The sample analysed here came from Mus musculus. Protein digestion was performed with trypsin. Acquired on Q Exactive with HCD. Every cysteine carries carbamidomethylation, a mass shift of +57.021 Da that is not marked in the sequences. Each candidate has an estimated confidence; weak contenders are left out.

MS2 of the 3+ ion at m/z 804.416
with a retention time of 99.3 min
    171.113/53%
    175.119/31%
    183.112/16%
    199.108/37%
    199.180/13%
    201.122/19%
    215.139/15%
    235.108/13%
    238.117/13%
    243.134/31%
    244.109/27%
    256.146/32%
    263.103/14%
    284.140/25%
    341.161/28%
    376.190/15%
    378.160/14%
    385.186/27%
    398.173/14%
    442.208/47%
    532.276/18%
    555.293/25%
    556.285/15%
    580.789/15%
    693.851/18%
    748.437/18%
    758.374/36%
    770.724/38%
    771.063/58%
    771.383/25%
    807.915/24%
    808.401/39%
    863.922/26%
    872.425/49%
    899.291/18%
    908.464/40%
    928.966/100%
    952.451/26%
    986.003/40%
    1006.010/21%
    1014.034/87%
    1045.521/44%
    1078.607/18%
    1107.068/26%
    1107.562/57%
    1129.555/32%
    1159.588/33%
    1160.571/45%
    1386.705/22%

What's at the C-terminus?
Arginine, i.e. R.

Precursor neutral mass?
That works out to 2410.226 Da: (m/z − 1.00728) × 3.

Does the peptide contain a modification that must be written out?
No.

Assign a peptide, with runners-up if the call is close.
TPWGIIEVENLNHCEFALLR
Match confidence: 99%
Other possibilities: none in contention

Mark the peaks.
  171.113 a_2
  175.119 y_1
  199.108 b_2
  215.139 internal-IE-CO
  243.134 internal-IE
  244.109 internal-WG
  256.146 internal-PW-CO
  284.140 internal-PW
  341.161 internal-PWG
  385.186 b_3
  442.208 b_4
  555.293 b_5
  693.851 y_11++
  748.437 y_6
  758.374 y_12++
  770.724 y_19+++
  771.063 y_19+++ iso1
  807.915 y_13++
  863.922 y_14-NH3++
  872.425 y_14++
  908.464 y_7
  928.966 y_15++
  1014.034 y_17++
  1045.521 y_8
  1107.068 y_18++
  1107.562 y_18++ iso1
  1159.588 y_9
  1386.705 y_11